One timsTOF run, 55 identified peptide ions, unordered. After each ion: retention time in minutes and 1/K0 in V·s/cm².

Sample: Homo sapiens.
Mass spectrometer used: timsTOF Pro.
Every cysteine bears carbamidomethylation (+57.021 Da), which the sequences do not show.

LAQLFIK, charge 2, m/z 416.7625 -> 1/K0 0.778, RT 50.8 min
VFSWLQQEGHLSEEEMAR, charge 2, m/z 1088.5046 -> 1/K0 1.247, RT 66.2 min
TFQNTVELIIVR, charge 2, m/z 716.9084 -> 1/K0 0.993, RT 75.9 min
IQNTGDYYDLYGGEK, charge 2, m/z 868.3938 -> 1/K0 1.059, RT 50.3 min
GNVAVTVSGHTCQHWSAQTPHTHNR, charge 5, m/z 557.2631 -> 1/K0 0.832, RT 27.9 min
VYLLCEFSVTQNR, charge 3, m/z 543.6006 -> 1/K0 0.810, RT 73.0 min
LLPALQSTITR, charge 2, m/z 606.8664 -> 1/K0 0.944, RT 57.8 min
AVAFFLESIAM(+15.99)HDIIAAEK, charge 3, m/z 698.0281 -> 1/K0 0.862, RT 92.0 min
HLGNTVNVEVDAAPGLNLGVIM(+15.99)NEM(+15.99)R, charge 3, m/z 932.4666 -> 1/K0 1.026, RT 72.5 min
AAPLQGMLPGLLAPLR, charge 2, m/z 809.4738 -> 1/K0 1.064, RT 97.2 min
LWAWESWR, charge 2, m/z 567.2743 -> 1/K0 0.880, RT 73.4 min
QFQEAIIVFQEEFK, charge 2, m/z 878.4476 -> 1/K0 1.087, RT 88.7 min
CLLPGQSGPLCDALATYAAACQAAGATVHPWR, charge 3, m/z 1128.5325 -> 1/K0 1.247, RT 97.5 min
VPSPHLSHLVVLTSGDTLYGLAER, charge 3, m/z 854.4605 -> 1/K0 1.026, RT 73.4 min
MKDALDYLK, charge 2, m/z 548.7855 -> 1/K0 0.898, RT 46.5 min
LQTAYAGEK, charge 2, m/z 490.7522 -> 1/K0 0.814, RT 21.2 min
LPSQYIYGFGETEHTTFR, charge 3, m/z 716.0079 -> 1/K0 0.971, RT 63.8 min
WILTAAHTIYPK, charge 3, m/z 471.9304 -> 1/K0 0.837, RT 58.7 min
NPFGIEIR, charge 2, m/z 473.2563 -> 1/K0 0.847, RT 56.8 min
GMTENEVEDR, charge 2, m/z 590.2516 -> 1/K0 0.888, RT 23.1 min
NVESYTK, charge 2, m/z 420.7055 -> 1/K0 0.791, RT 12.8 min
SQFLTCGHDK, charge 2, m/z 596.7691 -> 1/K0 0.905, RT 20.1 min
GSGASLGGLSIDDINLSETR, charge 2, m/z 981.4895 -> 1/K0 1.145, RT 76.4 min
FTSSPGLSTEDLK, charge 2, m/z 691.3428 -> 1/K0 0.997, RT 45.9 min
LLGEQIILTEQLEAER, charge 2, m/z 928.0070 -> 1/K0 1.142, RT 79.4 min
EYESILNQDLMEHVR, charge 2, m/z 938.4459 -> 1/K0 1.172, RT 65.7 min
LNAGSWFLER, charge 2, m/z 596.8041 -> 1/K0 0.914, RT 65.4 min
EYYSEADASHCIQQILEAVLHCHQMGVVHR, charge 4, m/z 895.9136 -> 1/K0 1.052, RT 82.3 min
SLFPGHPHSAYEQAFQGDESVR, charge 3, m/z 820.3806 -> 1/K0 0.946, RT 49.9 min
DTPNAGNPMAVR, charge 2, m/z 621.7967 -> 1/K0 0.897, RT 34.8 min
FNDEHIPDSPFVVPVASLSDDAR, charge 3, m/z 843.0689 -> 1/K0 0.963, RT 80.8 min
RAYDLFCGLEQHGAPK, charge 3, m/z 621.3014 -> 1/K0 0.886, RT 50.6 min
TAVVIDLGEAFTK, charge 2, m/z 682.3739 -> 1/K0 0.965, RT 75.6 min
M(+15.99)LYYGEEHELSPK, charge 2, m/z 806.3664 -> 1/K0 1.071, RT 37.5 min
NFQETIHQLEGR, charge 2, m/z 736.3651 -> 1/K0 1.020, RT 50.1 min
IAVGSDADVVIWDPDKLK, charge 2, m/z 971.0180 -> 1/K0 1.208, RT 72.4 min
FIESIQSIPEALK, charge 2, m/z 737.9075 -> 1/K0 1.034, RT 72.7 min
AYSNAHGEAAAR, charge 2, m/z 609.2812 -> 1/K0 0.906, RT 0.4 min
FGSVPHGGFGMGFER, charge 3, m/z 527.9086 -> 1/K0 0.795, RT 54.3 min
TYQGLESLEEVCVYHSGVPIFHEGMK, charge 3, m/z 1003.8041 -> 1/K0 1.072, RT 77.1 min
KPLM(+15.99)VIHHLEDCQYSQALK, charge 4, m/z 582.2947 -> 1/K0 0.867, RT 42.7 min
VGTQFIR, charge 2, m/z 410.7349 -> 1/K0 0.773, RT 32.1 min
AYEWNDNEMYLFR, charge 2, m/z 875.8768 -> 1/K0 1.096, RT 77.4 min
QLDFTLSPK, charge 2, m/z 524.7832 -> 1/K0 0.891, RT 54.9 min
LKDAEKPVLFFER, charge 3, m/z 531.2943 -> 1/K0 0.837, RT 49.4 min
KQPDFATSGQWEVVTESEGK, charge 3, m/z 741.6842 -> 1/K0 0.905, RT 55.4 min
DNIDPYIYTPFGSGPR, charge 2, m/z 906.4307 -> 1/K0 1.108, RT 78.6 min
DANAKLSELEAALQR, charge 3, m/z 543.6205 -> 1/K0 0.840, RT 63.7 min
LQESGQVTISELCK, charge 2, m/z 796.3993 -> 1/K0 1.037, RT 48.6 min
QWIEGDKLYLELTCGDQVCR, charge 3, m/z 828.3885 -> 1/K0 0.951, RT 76.9 min
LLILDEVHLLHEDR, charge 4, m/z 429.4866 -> 1/K0 0.782, RT 73.6 min
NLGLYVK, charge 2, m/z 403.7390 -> 1/K0 0.778, RT 40.8 min
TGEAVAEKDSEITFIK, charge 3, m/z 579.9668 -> 1/K0 0.870, RT 47.5 min
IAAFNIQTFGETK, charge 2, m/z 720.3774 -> 1/K0 1.006, RT 66.0 min
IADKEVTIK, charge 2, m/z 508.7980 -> 1/K0 0.832, RT 22.5 min